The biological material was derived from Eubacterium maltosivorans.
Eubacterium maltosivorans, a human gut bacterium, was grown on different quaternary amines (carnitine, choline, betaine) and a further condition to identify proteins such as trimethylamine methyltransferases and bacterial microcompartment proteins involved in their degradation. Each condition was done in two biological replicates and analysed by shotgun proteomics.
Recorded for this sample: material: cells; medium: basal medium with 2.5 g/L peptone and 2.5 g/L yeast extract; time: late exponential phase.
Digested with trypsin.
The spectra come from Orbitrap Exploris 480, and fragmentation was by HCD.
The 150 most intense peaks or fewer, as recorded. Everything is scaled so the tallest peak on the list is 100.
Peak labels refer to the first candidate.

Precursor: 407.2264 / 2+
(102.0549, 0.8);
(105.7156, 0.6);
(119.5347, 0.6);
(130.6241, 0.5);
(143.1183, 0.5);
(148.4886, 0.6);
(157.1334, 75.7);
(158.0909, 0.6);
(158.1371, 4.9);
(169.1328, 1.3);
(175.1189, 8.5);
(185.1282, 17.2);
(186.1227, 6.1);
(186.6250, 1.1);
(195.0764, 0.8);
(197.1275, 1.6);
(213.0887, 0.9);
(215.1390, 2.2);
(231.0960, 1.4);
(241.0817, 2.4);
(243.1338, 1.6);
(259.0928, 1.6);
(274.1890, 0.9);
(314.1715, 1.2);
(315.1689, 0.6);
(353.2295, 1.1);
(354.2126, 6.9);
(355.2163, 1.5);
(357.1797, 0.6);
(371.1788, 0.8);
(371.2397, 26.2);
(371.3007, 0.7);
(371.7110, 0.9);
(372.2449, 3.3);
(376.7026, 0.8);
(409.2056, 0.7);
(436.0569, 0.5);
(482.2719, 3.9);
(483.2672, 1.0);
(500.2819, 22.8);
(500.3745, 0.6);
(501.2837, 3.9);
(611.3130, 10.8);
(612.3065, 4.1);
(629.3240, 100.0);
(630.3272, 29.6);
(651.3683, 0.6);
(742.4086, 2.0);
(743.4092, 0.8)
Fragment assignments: 175.1189 = y1; 274.1890 = y2; 371.2397 = y3; 500.2819 = y4; 629.3240 = y5; 315.1689 = y5^2+; 742.4086 = y6; 371.7110 = y6^2+; 185.1282 = b2; 314.1715 = b3; 158.0909 = y1-NH3; 353.2295 = y3-H2O; 354.2126 = y3-NH3; 482.2719 = y4-H2O; 611.3130 = y5-H2O; 157.1334 = a2; 169.1328 = internal PV-CO; 197.1275 = internal PV; 215.1390 = internal IE-CO; 231.0960 = internal EE-CO; 241.0817 = internal EE-H2O; 243.1338 = internal IE; 259.0928 = internal EE; 102.0549 = E immonium; 158.1371 = a2 M+1; 355.2163 = y3-NH3 M+1; 372.2449 = y3 M+1; 501.2837 = y4 M+1; 630.3272 = y5 M+1; 743.4092 = y6 M+1
Putative peptide: AIEEPVR, 99%
Cleavages seen: 6 of 6 | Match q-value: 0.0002 | From protein: Chaperonin GroEL (groL, A0A4P9CBZ7) | Residues: 445-451 | Taxon: Eubacterium maltosivorans | Measured neutral mass: 812.438 Da